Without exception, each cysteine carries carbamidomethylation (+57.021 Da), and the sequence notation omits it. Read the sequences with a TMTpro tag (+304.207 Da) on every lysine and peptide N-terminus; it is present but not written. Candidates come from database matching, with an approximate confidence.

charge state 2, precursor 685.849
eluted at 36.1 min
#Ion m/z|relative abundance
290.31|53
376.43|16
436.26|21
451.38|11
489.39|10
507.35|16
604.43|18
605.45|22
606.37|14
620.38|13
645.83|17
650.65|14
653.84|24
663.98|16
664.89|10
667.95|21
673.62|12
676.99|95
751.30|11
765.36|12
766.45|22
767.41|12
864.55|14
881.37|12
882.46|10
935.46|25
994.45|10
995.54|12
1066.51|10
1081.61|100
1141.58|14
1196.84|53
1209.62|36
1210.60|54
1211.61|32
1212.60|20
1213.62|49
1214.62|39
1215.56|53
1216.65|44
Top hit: MALSTASDDR - 99%
Calculated mass: 1369.6832 Da
Bonds covered: 4 of 9
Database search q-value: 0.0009
Protein: Glypican-1 (GPC1, P35052)
Location: 405-414
Organism: Homo sapiens
Identified fragments: {"y2+": 290.31, "y7++": 376.43, "b1+": 436.26, "b2-H2O+": 489.39, "b2+": 507.35, "b3+": 620.38, "prec-H2O++": 676.99, "y7+": 751.30, "y8+": 864.55, "y9+": 935.46, "b8+": 1081.61}

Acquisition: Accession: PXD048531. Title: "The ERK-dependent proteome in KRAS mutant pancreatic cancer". Species of origin: Homo sapiens. Cleaved with trypsin. The mass spectrometer used was Orbitrap Fusion Lumos, with CID as the fragmentation method. MS2 resolution: low (0.5 m/z tolerance).